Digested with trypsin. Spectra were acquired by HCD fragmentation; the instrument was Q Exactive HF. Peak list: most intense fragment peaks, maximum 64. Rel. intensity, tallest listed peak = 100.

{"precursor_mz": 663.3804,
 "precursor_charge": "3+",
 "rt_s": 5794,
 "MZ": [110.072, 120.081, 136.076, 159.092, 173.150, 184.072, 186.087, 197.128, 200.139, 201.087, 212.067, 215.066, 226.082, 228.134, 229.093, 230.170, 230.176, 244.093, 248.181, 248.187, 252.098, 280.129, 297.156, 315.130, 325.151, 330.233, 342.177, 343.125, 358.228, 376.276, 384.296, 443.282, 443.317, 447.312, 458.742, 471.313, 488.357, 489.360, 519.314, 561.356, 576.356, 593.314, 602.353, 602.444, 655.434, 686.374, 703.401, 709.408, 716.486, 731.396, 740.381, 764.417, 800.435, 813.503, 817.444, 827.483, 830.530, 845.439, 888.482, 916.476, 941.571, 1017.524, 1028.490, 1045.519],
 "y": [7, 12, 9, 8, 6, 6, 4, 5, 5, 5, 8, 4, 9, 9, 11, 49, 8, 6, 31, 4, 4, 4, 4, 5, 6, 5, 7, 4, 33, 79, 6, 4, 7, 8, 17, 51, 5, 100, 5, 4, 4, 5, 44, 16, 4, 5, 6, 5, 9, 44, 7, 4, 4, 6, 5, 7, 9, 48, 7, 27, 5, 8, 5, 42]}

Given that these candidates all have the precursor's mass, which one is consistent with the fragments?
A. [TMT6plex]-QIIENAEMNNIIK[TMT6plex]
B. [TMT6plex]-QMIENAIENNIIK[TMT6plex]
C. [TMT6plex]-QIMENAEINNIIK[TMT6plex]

Option C: [TMT6plex]-QIMENAEINNIIK[TMT6plex].

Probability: 0.99
Fragment matches: internal NA at 186.087, internal IN-CO at 200.139, internal AE at 201.087, internal EN-H2O at 226.082, internal IN at 228.134, internal NN at 229.093, cleaved tag at 230.170, internal EN at 244.093, internal ENA at 315.130, a1 at 330.233, internal INN at 342.177, b1 at 358.228, y1 at 376.276, a2 at 443.317, b2 at 471.313, y2 at 489.360, b3 at 602.353, y3 at 602.444, a4 at 703.401, y4 at 716.486, b4 at 731.396, y5-NH3 at 813.503, a5 at 817.444, y5 at 830.530, b5 at 845.439, a6 at 888.482, b6 at 916.476, a7 at 1017.524, b7-NH3 at 1028.490, b7 at 1045.519
Looks chimeric with: [TMT6plex]-TDFFIGGEEGMAEK[TMT6plex]/3 at m/z 663.67, with y3 at 576.356, b3 at 593.314, b4 at 740.381, y5 at 764.417